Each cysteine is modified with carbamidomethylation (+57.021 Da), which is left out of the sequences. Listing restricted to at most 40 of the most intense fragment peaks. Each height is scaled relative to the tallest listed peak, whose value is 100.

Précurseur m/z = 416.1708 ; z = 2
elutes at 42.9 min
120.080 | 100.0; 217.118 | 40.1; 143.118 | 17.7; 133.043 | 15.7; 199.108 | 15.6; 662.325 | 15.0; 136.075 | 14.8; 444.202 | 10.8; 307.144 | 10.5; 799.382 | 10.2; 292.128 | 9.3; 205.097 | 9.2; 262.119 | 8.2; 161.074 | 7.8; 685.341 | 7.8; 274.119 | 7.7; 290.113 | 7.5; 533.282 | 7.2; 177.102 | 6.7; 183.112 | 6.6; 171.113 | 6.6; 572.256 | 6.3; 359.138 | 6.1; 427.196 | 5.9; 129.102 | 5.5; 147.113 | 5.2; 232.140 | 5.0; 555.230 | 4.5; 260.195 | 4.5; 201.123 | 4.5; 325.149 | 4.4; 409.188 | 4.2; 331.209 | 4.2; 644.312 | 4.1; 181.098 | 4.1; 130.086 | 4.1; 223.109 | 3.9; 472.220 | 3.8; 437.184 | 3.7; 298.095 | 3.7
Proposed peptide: FGSYCPT, 0.70; alternatively something else, 0.30
Observed mass: 830.327 Da
Labelled peaks: 217.118 [y2], 205.097 [b2], 292.128 [b3], 199.108 [y2-H2O], 359.138 [y3-H2O], 274.119 [b3-H2O], 437.184 [b4-H2O], 177.102 [a2], 120.080 [imm F], 133.043 [imm C(cam)], 136.075 [imm Y]

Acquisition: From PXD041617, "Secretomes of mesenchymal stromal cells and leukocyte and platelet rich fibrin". The material is from Homo sapiens. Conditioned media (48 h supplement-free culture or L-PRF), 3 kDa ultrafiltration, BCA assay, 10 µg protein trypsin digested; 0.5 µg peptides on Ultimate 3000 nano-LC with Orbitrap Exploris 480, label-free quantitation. Conditions of this sample: material: L-PRF conditioned medium; extract: conditioned medium, 3 kDa ultrafiltration. Digestion: trypsin. Fragmentation was done with HCD.